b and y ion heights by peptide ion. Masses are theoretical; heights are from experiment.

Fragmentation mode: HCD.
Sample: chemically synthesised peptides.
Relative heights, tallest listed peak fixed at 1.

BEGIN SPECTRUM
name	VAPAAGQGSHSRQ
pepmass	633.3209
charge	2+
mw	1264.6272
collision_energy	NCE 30
Product m/z	Intensity	annotation
147.08	0.020	y1
171.11	0.030	b2
268.17	0.010	b3
339.20	0.020	b4
390.21	0.030	y3
410.24	0.020	b5
428.70	0.010	y8 2+
464.22	0.040	y9 2+
499.74	0.020	y10 2+
527.27	0.020	y4
548.27	1.000	y11 2+
560.29	0.010	b12 2+
583.79	0.090	y12 2+
614.30	0.020	y5
671.32	0.050	y6
799.38	0.030	y7
856.40	0.090	y8
927.44	0.060	y9
998.48	0.020	y10
1095.53	0.060	y11
END SPECTRUM

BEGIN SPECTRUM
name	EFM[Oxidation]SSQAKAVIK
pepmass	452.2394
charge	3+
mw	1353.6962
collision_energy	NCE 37
Product m/z	Intensity	annotation
147.11	1.000	y1
260.20	0.500	y2
277.12	0.030	b2
279.70	0.020	y5 2+
315.22	0.050	y6 2+
359.27	0.130	y3
379.25	0.050	y7 2+
422.77	0.230	y8 2+
424.15	0.020	b3
430.30	0.400	y4
466.28	0.260	y9 2+
539.80	0.040	y10 2+
558.40	0.230	y5
613.33	0.010	y11 2+
629.43	0.410	y6
757.49	0.110	y7
844.53	0.090	y8
931.56	0.050	y9
END SPECTRUM

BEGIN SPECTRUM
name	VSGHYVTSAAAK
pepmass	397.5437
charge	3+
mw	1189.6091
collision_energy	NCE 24
Product m/z	Intensity	annotation
147.11	0.050	y1
187.11	0.020	b2
218.15	0.050	y2
289.19	0.040	y3
360.22	0.030	y4
381.19	0.020	b4
447.26	0.070	y5
474.25	0.230	y9 2+
502.76	0.120	y10 2+
544.25	0.080	b5
546.28	1.000	y11 2+
548.30	0.160	y6
643.32	0.020	b6
647.37	0.110	y7
810.44	0.160	y8
END SPECTRUM

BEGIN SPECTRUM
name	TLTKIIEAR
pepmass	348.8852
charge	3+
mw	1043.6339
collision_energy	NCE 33
Product m/z	Intensity	annotation
175.12	0.700	y1
215.14	0.310	b2
246.16	0.980	y2
316.19	0.020	b3
365.23	0.100	y6 2+
375.20	0.310	y3
415.76	0.050	y7 2+
488.28	0.670	y4
557.37	0.020	b5
601.37	1.000	y5
729.46	0.140	y6
830.51	0.030	y7
END SPECTRUM

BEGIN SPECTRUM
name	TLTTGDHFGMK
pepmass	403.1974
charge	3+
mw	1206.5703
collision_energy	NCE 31
Product m/z	Intensity	annotation
147.11	0.530	y1
215.14	0.440	b2
278.15	0.130	y2
310.15	0.110	y5 2+
335.17	0.350	y3
367.67	0.050	y6 2+
396.18	0.260	y7 2+
446.70	0.510	y8 2+
482.24	0.530	y4
497.23	0.140	y9 2+
531.24	0.020	b10 2+
619.30	0.470	y5
734.33	0.150	y6
791.35	1.000	y7
892.40	0.310	y8
993.45	0.060	y9
END SPECTRUM

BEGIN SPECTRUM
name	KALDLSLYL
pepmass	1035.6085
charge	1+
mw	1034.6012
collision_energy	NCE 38
Product m/z	Intensity	annotation
200.14	0.210	b2
295.17	0.200	y2
313.22	1.000	b3
428.25	0.930	b4
541.33	0.350	b5
628.37	0.400	b6
741.45	0.140	b7
END SPECTRUM

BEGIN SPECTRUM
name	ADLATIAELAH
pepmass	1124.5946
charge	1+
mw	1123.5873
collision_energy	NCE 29
Product m/z	Intensity	annotation
156.08	0.560	y1
227.11	0.370	y2
300.16	0.160	b3
340.20	0.520	y3
371.19	0.280	b4
469.24	0.500	y4
472.24	0.500	b5
540.28	0.920	y5
585.32	0.420	b6
653.36	0.230	y6
656.36	0.410	b7
754.41	0.240	y7
785.40	1.000	b8
825.45	0.120	y8
898.49	0.430	b9
938.53	0.270	y9
969.53	0.240	b10
END SPECTRUM

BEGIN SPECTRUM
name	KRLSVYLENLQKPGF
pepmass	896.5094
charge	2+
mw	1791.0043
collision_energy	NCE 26
Product m/z	Intensity	annotation
285.20	0.010	b2
320.16	0.420	y3
448.26	0.150	y4
552.31	0.040	b9 2+
576.31	0.020	y5
584.39	0.040	b5
608.86	0.060	b10 2+
672.89	0.240	b11 2+
689.40	0.010	y6
736.93	1.000	b12 2+
747.45	0.040	b6
785.46	0.100	b13 2+
803.44	0.040	y7
813.97	0.070	b14 2+
832.46	0.050	y14 2+
860.54	0.050	b7
932.48	0.020	y8
989.58	0.070	b8
1103.62	0.040	b9
1208.63	0.010	y10
1216.70	0.080	b10
1344.76	0.120	b11
1472.86	0.130	b12
END SPECTRUM

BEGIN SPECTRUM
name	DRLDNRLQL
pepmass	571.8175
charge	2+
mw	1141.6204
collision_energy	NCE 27
Product m/z	Intensity	annotation
132.10	0.020	y1
260.16	0.030	y2
272.14	0.040	b2
385.22	0.030	b3
385.70	0.050	b6 2+
442.24	0.040	b7 2+
500.25	0.370	b4
506.27	0.110	b8 2+
514.30	1.000	y8 2+
529.35	0.010	y4
614.29	0.010	b5
643.39	0.370	y5
758.42	0.040	y6
871.50	0.060	y7
END SPECTRUM